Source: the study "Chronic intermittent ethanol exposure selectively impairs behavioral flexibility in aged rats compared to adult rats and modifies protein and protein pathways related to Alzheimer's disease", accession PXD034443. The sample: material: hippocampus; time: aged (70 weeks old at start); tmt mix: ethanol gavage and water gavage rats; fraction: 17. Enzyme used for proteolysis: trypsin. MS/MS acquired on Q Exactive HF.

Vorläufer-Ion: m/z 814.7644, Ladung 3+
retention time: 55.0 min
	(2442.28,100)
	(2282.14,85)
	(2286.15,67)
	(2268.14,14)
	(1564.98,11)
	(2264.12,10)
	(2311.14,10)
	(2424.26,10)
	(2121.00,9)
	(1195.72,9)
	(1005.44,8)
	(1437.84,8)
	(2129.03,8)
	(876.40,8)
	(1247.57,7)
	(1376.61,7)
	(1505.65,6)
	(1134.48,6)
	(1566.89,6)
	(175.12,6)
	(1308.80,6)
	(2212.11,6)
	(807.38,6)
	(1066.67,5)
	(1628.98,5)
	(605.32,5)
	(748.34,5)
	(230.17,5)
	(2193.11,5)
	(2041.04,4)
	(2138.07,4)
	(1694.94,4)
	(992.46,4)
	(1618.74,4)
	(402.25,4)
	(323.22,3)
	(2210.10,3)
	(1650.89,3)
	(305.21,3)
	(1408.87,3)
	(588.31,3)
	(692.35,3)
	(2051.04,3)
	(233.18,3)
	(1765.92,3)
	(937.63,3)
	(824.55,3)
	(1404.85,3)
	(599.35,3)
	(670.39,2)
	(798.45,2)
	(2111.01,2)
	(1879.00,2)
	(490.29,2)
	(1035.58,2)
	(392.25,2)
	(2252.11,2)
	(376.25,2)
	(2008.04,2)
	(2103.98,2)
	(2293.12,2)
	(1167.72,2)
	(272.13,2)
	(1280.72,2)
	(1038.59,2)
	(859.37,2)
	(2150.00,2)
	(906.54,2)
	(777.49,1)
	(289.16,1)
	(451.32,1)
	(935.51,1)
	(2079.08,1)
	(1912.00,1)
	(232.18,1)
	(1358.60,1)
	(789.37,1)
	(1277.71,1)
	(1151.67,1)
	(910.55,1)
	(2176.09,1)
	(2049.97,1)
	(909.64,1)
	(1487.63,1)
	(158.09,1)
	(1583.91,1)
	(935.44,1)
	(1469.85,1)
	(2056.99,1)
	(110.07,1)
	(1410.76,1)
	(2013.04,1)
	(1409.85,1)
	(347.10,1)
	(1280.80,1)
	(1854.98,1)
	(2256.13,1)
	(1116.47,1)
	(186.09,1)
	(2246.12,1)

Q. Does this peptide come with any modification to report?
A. Yes, it carries a TMTpro tag on the N-terminus, a TMTpro tag on K2 and carbamidomethylation on C10.

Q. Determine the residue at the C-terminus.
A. Arginine (R).

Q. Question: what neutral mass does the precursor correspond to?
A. 2441.271 Da = 3 × (m/z − 1.00728).

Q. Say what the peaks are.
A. 158.09 -> y1-NH3; 175.12 -> y1; 272.13 -> y2-NH3; 289.16 -> y2; 305.21 -> cleaved tag; 347.10 -> int C[+57.0215]GE; 392.25 -> b1; 402.25 -> y3; 588.31 -> y5; 748.34 -> y6; 824.55 -> b2; 859.37 -> y7-NH3; 876.40 -> y7; 909.64 -> a3; 937.63 -> b3; 1005.44 -> y8; 1066.67 -> b4; 1116.47 -> y9-H2O; 1134.48 -> y9; 1167.72 -> a5; 1195.72 -> b5; 1247.57 -> y10; 1280.80 -> a6; 1308.80 -> b6; 1358.60 -> y11-H2O; 1376.61 -> y11; 1409.85 -> a7; 1437.84 -> b7; 1487.63 -> y12-H2O; 1505.65 -> y12; 1566.89 -> b8; 1618.74 -> y13; 1694.94 -> b9; 1854.98 -> b10; 1912.00 -> b11; 2013.04 -> a12; 2041.04 -> b12; 2051.04 -> y14; 2442.28 -> prec

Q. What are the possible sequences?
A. {"[+304.2071]-SK[+304.2071]IEELEEQC[+57.0215]GEINR": "99%"}

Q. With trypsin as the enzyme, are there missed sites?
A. 1, located after K2.

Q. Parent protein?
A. Homer protein homolog 2 (Homer2, O88801), residues 227 to 241.